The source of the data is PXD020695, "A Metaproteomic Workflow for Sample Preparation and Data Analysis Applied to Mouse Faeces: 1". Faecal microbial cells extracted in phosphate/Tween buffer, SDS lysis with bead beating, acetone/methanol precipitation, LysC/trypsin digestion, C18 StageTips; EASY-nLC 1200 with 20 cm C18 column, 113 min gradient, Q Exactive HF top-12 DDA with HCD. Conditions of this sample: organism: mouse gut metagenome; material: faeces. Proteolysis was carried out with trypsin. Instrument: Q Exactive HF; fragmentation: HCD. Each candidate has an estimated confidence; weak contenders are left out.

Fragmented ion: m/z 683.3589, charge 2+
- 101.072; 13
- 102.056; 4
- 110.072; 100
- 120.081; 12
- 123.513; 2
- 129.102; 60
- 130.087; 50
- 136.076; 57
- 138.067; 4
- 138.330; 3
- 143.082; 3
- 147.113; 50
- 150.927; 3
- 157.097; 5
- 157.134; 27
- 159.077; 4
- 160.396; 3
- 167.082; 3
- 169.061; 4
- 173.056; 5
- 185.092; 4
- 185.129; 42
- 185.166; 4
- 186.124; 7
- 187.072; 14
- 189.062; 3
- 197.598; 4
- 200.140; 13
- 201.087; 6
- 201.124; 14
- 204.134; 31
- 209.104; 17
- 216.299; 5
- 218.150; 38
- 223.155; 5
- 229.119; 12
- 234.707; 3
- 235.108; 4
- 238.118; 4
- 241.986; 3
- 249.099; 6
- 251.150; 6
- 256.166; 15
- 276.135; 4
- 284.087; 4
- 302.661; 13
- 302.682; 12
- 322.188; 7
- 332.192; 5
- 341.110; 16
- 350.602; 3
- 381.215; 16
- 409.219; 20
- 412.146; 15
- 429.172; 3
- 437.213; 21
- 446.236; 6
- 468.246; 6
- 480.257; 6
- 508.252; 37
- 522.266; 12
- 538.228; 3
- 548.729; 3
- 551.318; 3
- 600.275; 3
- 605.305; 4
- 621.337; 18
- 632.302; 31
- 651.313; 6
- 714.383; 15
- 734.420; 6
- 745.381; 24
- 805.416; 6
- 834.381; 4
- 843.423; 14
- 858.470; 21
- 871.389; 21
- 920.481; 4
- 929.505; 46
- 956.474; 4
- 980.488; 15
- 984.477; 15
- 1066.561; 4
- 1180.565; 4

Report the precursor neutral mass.
Computed: 1364.703 Da. Method: (m/z − 1.00728) × 2.

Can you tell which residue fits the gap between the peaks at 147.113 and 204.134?
Observed difference: 57.021. Matching residue: glycine (G). Residue mass: 57.021.

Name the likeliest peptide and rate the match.
GEIHALLGENGAGK
Reliability: 0.99
Alternative assignments: none

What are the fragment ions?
[(147.11, "y1"), (204.13, "y2"), (332.19, "y4"), (446.24, "y5"), (632.30, "y7"), (745.38, "y8"), (858.47, "y9"), (929.51, "y10"), (1066.56, "y11"), (187.07, "b2"), (437.21, "b4"), (508.25, "b5"), (621.34, "b6"), (734.42, "b7"), (920.48, "b9"), (129.10, "y1-H2O"), (130.09, "y1-NH3"), (186.12, "y2-H2O"), (169.06, "b2-H2O"), (159.08, "a2"), (409.22, "a4"), (480.26, "a5"), (157.13, "AL-CO internal"), (185.13, "AL internal"), (209.10, "HA internal"), (223.16, "IH-CO internal"), (251.15, "IH internal"), (322.19, "IHA internal"), (102.06, "imm. E"), (110.07, "imm. H")]

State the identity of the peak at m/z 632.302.
That's y7 at m/z 632.302, in other words the last 7 residues (GENGAGK), charge 1+.

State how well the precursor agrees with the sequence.
theoretical_mz=683.3597; error=-1.2 ppm.

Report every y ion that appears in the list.
y1, y2, y4, y5, y7, y8, y9, y10 and y11.

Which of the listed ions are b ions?
b2, b4, b5, b6, b7 and b9.